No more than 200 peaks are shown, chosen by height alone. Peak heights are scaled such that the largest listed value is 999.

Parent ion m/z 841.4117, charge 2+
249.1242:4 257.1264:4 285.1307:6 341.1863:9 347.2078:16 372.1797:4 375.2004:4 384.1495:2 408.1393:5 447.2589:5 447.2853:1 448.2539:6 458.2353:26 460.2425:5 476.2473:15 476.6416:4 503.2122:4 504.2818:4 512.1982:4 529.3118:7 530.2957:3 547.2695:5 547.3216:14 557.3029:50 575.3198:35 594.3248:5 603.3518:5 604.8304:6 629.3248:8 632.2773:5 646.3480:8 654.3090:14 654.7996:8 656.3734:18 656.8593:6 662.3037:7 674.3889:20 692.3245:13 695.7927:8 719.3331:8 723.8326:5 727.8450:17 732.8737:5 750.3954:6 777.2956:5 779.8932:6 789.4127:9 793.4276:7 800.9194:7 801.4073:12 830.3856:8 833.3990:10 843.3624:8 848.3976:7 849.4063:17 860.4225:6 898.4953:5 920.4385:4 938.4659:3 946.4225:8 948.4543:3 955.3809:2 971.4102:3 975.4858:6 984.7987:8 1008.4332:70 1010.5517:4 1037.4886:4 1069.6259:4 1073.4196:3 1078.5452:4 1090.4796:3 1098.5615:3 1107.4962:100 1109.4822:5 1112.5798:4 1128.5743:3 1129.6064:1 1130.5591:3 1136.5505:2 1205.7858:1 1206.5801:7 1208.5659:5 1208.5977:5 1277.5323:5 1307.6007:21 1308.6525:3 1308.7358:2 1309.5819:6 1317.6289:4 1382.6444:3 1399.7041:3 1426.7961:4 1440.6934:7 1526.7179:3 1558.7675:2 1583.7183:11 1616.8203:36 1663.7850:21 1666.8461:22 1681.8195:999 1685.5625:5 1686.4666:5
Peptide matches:
  VGAFTVVC[+57.0215]K[+58.0055]DAEEAK - speculative, 35%
Precursor neutral mass: 1680.809 Da
Ions assigned:
y9 1107.4962
y8 1008.4332
b6-H2O 557.3029
b6 575.3198
b5-H2O 458.2353
y11 1307.6007
b7 674.3889
b7-H2O 656.3734
y12 2+ 727.8450
a4 347.2078
b5 476.2473
y11 2+ 654.3090
a6 547.3216
y12-NH3 2+ 719.3331
y7-H2O 830.3856
b11 1206.5801
y6 662.3037
y7 848.3976
a5 448.2539
y5 547.2695
internal FTVV 447.2589
b13-H2O 2+ 723.8326
b4 375.2004
b12-H2O 1317.6289
y9-NH3 1090.4796

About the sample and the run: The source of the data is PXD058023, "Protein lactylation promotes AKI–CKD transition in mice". The sample was prepared from Mus musculus. Conditions of this sample: material: kidney. Peptides were generated by digestion with trypsin. The peptides were measured on timsTOF Pro. Processing: isotope clusters collapsed and converted to charge 1; other peaks left as measured.